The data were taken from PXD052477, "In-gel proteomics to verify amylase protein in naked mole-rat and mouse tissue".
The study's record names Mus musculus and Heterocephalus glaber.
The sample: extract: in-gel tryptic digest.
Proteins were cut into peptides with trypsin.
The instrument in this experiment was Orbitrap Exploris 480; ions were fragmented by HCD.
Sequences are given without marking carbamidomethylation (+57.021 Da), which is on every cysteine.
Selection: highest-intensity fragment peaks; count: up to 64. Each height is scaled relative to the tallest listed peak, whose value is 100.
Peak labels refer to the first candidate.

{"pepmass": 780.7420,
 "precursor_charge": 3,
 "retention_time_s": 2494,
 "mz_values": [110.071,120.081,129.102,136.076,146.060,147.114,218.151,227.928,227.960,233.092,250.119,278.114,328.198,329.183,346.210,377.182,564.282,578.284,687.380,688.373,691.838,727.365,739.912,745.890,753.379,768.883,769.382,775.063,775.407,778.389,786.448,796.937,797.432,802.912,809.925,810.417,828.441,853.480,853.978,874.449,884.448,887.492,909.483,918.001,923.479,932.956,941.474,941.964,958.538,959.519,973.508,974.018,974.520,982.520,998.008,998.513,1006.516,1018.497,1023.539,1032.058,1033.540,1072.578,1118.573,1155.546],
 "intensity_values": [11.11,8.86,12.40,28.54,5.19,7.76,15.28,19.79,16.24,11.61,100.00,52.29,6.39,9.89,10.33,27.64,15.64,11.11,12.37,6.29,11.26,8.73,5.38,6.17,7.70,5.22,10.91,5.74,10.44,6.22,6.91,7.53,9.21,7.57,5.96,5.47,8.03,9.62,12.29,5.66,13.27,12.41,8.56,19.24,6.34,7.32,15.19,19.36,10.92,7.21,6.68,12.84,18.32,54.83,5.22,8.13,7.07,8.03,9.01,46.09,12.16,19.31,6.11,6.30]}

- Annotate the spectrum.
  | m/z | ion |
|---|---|
| 250.119 | a2 |
| 982.520 | y17++ |
| 278.114 | b2 |
| 1032.058 | y18++ |
| 136.076 | immonium Y |
| 377.182 | b3 |
| 1072.578 | y10 |
| 918.001 | y16++ |
| 974.520 | y17-NH3++ isotope |
| 218.151 | y2 |
| 941.474 | b16++ |
| 884.448 | b15++ |
| 974.018 | y17-NH3++ |
| 887.492 | y8 |
| 129.102 | y1-H2O |
| 687.380 | y6 |
| 853.978 | y15++ isotope |
| 691.838 | b11++ |
| 578.284 | b9++ |
| 110.071 | immonium H |
| 958.538 | y9 |
| 769.382 | b13-NH3++ |
| 346.210 | y3 |
| 329.183 | y3-NH3 |
| 853.480 | y15++ |
| 797.432 | y14++ isotope |
| 1023.539 | y18-NH3++ |
| 727.365 | b12++ |
| 909.483 | y16-NH3++ |
| 998.513 | b17++ isotope |
| 1018.497 | b8 |
| 147.114 | y1 |
| 796.937 | y14++ |
| 932.956 | b16-NH3++ |
| 786.448 | y7 |
| 973.508 | y17-H2O++ |
| 328.198 | y3-H2O |
| 1155.546 | b9 |
| 688.373 | y18+++ |
| 775.063 | parent-NH3+++ |
| 739.912 | y13++ |
| 768.883 | b13-H2O++ |
| 998.008 | b17++ |

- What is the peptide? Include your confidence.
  {"NYVEELNRHLNATVNNLQAK": "high"}